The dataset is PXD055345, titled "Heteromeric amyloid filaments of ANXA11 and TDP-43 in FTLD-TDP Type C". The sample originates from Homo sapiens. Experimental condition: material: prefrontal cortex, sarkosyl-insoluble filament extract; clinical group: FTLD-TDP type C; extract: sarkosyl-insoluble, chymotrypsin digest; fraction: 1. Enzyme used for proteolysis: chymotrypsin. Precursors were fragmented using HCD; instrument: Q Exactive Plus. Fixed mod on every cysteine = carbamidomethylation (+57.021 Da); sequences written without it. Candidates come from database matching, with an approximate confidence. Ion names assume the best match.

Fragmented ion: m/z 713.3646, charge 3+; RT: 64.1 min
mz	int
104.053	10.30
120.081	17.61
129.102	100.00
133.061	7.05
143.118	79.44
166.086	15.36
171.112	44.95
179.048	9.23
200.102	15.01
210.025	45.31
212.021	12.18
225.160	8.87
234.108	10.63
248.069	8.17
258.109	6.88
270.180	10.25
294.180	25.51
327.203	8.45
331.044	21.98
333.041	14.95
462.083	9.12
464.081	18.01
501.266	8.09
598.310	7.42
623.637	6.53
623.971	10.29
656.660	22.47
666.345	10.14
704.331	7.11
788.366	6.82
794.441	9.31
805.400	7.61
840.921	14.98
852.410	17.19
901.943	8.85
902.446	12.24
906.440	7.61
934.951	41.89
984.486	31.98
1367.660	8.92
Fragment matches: 104.053 is immonium M; 120.081 is immonium F; 143.118 is a2; 166.086 is y1; 171.112 is b2; 270.180 is b3; 294.180 is y2; 327.203 is b4; 598.310 is y10^2; 623.637 is y17^3; 623.971 is y17^3 iso1; 656.660 is y18^3; 666.345 is y6; 794.441 is y7; 805.400 is y14^2; 840.921 is y15^2; 906.440 is y16^2; 934.951 is y17^2; 984.486 is y18^2; 1367.660 is y12
Putative peptide: GIVGMANKGDCLQKGESVKF
Certainty: very high
Theoretical neutral mass: 2137.0660 Da
Matched intensity: 53%
Bonds covered: 11 of 19
From protein: Cold shock domain-containing protein E1 (CSDE1, O75534)
Position in protein: 635-654